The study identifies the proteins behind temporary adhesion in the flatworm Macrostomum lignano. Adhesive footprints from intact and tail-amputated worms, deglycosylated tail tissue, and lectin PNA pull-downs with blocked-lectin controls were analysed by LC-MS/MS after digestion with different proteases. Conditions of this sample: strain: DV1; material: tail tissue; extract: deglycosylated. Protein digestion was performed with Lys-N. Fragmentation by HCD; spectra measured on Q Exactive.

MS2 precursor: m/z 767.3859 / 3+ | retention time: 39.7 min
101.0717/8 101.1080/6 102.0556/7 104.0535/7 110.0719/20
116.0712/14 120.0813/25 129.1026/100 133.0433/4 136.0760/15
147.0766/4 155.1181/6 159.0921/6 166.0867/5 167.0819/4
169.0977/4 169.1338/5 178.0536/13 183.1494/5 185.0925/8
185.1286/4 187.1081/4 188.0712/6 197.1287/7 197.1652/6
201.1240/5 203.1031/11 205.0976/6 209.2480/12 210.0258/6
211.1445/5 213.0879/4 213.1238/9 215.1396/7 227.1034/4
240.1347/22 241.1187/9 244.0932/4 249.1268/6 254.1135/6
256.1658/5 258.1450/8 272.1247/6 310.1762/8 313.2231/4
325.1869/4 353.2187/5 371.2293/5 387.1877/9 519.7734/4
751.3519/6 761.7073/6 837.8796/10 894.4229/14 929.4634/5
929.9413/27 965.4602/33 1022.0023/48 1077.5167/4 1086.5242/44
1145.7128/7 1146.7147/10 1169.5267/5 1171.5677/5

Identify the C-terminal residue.
W, that is, tryptophan.

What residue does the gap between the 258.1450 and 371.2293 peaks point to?
A residue mass of 113.0841, that of leucine or isoleucine (L/I), matches the observed gap of 113.0843.

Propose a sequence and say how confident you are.
1. KELAALAYRDTTSENREFW (very high)

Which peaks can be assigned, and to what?
  205.0976 y1+
  751.3519 y5+
  1169.5267 y9+
  837.8796 y13++
  894.4229 y14++
  929.9413 y15++
  965.4602 y16++
  1022.0023 y17++
  1086.5242 y18++
  258.1450 b2+
  371.2293 b3+
  1077.5167 y18-H2O++
  240.1347 b2-H2O+
  241.1187 b2-NH3+
  353.2187 b3-H2O+
  213.1238 b4-NH3++
  101.1080 a1+
  761.7073 precursor-NH3+++
  185.0925 internal-TT-H2O
  185.1286 internal-LA
  203.1031 internal-TT
  244.0932 internal-EN
  256.1658 internal-LAA
  102.0556 imm(E)
  120.0813 imm(F)
  136.0760 imm(Y)
  159.0921 imm(W)

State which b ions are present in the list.
b2 and b3.

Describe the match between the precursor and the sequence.
Taking 767.3817 as the calculated m/z, the error equals +5.5 ppm.